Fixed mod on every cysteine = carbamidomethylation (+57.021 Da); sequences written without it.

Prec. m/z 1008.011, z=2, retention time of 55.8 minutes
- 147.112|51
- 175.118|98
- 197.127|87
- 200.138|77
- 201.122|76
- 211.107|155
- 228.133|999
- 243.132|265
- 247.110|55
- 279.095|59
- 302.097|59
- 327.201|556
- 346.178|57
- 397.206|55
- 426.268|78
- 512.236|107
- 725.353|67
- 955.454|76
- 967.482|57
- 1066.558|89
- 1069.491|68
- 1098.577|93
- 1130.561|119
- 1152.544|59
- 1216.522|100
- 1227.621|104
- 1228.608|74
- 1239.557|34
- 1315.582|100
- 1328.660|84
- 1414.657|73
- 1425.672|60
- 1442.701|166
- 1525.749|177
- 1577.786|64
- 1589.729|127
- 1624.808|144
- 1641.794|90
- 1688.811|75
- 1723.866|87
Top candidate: VQVVM(+15.99)NTEGRPLDADIEL (99%)
PTMs: oxidation on M5; Molecular formula: C85H143N23O31S; Monoisotopic mass: 2014.0041 Da; Cleavages seen: 9 of 17; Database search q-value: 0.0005; Stretches of unproven order: V1-Q2, T7-E8, G9-R10, L12-D15, I16-L18
Fragment annotation:
- 228.133: b2
- 327.201: b3
- 243.132: y2-H2O
- 1525.749: y14-CH4SO
- 1442.701: y13
- 211.107: b2-NH3
- 1624.808: y15-CH4SO
- 1589.729: y14
- 1130.561: b10
- 512.236: internal-PLDAD
- 1227.621: b11
- 1098.577: y10
- 1641.794: b15
- 1066.558: b10-CH4SO
- 1328.660: y12
- 426.268: b4
- 200.138: a2
- 1688.811: y15
- 1577.786: b15-CH4SO
- 1425.672: y13-NH3
- 302.097: internal-DAD
- 346.178: internal-VVM(+15.99)
- 247.110: internal-VM(+15.99)
- 397.206: internal-PLDA

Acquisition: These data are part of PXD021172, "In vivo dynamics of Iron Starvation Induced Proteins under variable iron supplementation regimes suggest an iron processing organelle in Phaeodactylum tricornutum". Sample species: Phaeodactylum tricornutum. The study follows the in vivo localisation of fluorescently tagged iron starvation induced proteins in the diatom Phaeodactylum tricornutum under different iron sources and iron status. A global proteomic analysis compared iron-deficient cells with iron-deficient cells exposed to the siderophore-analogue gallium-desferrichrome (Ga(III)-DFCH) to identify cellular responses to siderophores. The sample: material: cells. Protein cleavage by trypsin. The instrument was Q Exactive Plus.